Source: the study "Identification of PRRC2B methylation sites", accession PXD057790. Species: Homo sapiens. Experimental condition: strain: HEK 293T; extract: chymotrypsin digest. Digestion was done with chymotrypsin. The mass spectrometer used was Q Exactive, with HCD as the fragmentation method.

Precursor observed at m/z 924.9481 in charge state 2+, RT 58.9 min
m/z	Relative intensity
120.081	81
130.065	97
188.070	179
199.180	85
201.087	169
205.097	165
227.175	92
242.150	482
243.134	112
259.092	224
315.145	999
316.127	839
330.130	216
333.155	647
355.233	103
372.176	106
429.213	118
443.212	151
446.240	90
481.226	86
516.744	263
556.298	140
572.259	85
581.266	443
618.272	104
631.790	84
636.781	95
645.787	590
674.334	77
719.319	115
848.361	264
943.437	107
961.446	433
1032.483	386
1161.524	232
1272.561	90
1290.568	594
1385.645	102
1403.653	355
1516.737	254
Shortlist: {"ASESKDTELAEELLQW": 0.98}
Mods: none; Chemical formula: C80H125N19O31; Precursor error: +1.5 ppm; Explained intensity: 93%; Bond coverage: 10 of 15; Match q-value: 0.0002; Organism: Homo sapiens; Measured neutral mass: 1847.882 Da; Order taken from the database: A1-D6
What each peak is: y(2)-18 315.145 | y(2)-17 316.127 | y(2) 333.155 | b(12) 1290.568 | b(12)^2 645.787 | internal LQ 242.150 | b(11)^2 581.266 | b(9) 961.446 | b(10) 1032.483 | b(13) 1403.653 | b(8) 848.361 | b(10)^2 516.744 | b(14) 1516.737 | b(11) 1161.524 | internal EE 259.092 | internal AEE 330.130 | internal AE 201.087 | y(1) 205.097 | internal ELAE 443.212 | y(3)-17 429.213 | b(7) 719.319 | internal EL 243.134 | b(9)-18 943.437 | internal EEL 372.176 | b(6) 618.272 | internal LLQ 355.233 | b(13)-18 1385.645 | b(12)-18^2 636.781 | internal LL 227.175 | b(12)-18 1272.561 | y(3) 446.240 | b(9)^2 481.226 | b(11)-18^2 572.259 | internal LL-28 199.180